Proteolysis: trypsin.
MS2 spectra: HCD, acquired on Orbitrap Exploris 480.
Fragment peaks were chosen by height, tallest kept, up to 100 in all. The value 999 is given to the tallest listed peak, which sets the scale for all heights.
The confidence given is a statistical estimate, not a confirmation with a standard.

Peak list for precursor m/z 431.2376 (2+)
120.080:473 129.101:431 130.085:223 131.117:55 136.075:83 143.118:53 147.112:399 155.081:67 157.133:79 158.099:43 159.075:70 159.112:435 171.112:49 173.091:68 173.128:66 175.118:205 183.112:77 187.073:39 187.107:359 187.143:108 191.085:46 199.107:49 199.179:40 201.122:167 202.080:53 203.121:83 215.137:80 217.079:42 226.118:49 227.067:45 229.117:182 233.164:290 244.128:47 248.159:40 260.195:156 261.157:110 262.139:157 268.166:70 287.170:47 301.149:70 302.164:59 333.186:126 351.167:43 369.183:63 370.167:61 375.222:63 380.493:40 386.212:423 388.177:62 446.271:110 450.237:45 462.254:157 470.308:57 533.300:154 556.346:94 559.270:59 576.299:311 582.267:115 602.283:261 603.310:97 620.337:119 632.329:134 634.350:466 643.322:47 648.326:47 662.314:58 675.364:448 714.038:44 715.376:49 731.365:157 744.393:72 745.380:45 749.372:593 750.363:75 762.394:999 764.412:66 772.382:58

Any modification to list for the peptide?
None.

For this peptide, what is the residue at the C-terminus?
Lysine, K.

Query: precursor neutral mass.
Subtract 1.00728 from the m/z and multiply the result by 2: 860.461 Da.

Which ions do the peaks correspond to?
147.112: y1 +K, 262.139: y2 +D, 375.222: y3 +L, 462.254: y4 +S, 576.299: y5 +N, 675.364: y6 +V, 762.394: y7 +S, 187.107: b2 +VS, 129.101: y1-H2O, 130.085: y1-NH3, 244.128: y2-H2O, 559.270: y5-NH3, 744.393: y7-H2O, 745.380: y7-NH3, 268.166: b3-H2O, 159.112: a2, 301.149: internal-SVN

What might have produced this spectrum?
VSVNSLDK (near certain, 99%)